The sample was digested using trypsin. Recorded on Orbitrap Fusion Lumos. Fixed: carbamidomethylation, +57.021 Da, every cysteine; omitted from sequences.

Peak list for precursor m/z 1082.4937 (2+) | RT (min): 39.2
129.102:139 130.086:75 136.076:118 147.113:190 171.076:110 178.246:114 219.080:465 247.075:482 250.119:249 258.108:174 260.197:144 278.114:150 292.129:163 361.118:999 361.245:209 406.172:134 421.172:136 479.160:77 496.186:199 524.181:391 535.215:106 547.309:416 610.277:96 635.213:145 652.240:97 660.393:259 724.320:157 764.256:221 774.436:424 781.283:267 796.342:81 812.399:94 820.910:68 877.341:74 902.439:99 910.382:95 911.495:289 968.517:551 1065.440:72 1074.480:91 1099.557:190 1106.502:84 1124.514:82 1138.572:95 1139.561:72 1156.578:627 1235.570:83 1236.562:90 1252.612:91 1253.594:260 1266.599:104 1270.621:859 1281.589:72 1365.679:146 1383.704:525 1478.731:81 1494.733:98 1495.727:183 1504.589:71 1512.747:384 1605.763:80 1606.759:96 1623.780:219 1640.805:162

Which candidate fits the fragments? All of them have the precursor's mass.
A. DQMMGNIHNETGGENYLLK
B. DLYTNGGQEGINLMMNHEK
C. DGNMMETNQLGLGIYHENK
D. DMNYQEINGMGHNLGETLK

Candidate D, DMNYQEINGMGHNLGETLK.

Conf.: 99%
Ions assigned:
129.102 → y1-H2O+
130.086 → y1-NH3+
136.076 → immonium Y
147.113 → y1+
219.080 → a2+
247.075 → b2+
250.119 → int(NY-CO)
258.108 → int(QE)
260.197 → y2+
278.114 → int(NY)
292.129 → int(YQ)
361.118 → b3+
361.245 → y3+
406.172 → int(NYQ)
421.172 → int(YQE)
496.186 → a4+
524.181 → b4+
535.215 → int(NYQE)
547.309 → y5+
635.213 → b5-NH3+
652.240 → b5+
660.393 → y6+
764.256 → b6-NH3+
774.436 → y7+
781.283 → b6+
812.399 → y15-NH3++
820.910 → y15++
877.341 → b7-NH3+
902.439 → y16++
911.495 → y8+
968.517 → y9+
1065.440 → b9+
1099.557 → y10+
1138.572 → y11-H2O+
1139.561 → y11-NH3+
1156.578 → y11+
1252.612 → y12-H2O+
1253.594 → y12-NH3+
1270.621 → y12+
1383.704 → y13+
1494.733 → y14-H2O+
1495.727 → y14-NH3+
1504.589 → b13+
1512.747 → y14+
1623.780 → y15-NH3+
1640.805 → y15+